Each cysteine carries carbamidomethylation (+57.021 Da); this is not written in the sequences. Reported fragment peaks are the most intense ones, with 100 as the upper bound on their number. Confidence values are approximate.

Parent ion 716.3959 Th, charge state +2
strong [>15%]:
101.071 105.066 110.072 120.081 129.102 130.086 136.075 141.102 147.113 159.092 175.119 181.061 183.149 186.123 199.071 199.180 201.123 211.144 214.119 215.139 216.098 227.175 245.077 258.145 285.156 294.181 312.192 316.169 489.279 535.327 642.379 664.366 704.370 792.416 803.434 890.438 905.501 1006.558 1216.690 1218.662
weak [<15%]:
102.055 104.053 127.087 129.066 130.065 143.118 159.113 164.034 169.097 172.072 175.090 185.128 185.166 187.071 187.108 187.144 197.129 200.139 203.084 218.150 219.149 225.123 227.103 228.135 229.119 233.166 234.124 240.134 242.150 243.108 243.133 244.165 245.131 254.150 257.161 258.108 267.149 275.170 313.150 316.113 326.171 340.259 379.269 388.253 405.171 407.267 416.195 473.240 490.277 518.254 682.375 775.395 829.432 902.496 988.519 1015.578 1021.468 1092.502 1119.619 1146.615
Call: SQPLTIQEFLQK
Confidence: firm
PTMs: none; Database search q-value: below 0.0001; Residues whose order the peaks leave open: S1-Q2
Ions assigned: 101.07 [imm(Q)], 102.06 [imm(E)], 120.08 [imm(F)], 129.10 [y1-H2O], 130.09 [y1-NH3], 147.11 [y1], 199.07 [b2-NH3], 216.10 [b2], 257.16 [y2-H2O], 258.15 [y2-NH3], 275.17 [y2], 285.16 [a3], 294.18 [int. PLT-H2O], 312.19 [int. PLT], 313.15 [b3], 388.25 [y3], 535.33 [y4], 664.37 [y5], 682.38 [int. PLTIQE], 775.40 [y6-NH3], 792.42 [y6], 905.50 [y7], 1006.56 [y8], 1119.62 [y9], 1216.69 [y10]

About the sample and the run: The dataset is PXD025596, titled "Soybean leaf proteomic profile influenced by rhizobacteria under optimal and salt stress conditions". This sample is of Glycine max origin. Conditions of this sample: material: leaf; setting: growth chamber, vermiculite; time: 28 days after planting. Protein digestion was performed with trypsin. Spectra from Q Exactive HF.